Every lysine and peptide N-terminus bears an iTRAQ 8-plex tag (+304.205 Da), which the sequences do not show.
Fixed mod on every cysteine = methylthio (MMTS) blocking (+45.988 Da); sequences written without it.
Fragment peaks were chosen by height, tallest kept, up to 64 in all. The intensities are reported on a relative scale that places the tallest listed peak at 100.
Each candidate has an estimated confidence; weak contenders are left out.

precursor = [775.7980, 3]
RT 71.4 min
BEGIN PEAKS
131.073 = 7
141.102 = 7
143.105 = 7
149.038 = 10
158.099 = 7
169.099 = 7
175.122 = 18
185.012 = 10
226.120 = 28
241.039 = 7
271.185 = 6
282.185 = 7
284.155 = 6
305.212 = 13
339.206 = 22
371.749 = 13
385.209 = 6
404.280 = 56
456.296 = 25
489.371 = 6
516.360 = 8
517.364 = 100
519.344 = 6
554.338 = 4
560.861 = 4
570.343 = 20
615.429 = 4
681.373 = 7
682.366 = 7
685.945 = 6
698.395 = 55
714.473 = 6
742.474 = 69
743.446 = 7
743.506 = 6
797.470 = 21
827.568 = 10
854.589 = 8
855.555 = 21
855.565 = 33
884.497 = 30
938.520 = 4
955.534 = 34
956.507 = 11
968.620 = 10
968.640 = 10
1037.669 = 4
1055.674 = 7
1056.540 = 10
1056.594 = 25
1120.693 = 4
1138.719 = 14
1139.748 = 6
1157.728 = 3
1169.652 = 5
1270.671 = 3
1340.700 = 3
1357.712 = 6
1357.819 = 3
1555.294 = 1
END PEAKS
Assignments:
mz,ion
175.122,y1+ +R
456.296,y4+ +PAL
570.343,y5+ +N
698.395,y6+ +Q
797.470,y7+ +V
884.497,y8+ +S
955.534,y9+ +A
1056.594,y10+ +T
1169.652,y11+ +I
404.280,b1+ +V
517.364,b2+ +L
742.474,b4+ +PQ
855.565,b5+ +L
968.640,b6+ +I
1055.674,b7+ +S
681.373,y6-NH3+
938.520,y9-NH3+
1340.700,y13-NH3+
1037.669,b7-H2O+
1138.719,b8-H2O+
489.371,a2+
827.568,a5+
141.102,int. PA-CO
169.099,int. PA
226.120,int. PQ
339.206,int. LPQ
305.212,intact tag
Interpretation: VLPQLISTITASVQNPALR (prob. 0.99)
PTMs: only the fixed ones
Molecular formula: C97[13C]7H181N28[15N]O30
Precursor mass error: -0.5 ppm
Matched intensity: 73%
Bond coverage: 15 of 18
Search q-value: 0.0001
Protein: Stalled ribosome sensor GCN1 (GCN1, Q92616)
Protein positions: 738-756
Species: Homo sapiens
Measured neutral mass: 2324.372 Da

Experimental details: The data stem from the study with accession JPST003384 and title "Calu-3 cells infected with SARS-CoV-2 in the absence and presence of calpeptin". Sample source (organism): Homo sapiens. Sample conditions: strain: Calu-3; material: cells. The digest was prepared with trypsin. Which instrument? TripleTOF 5600.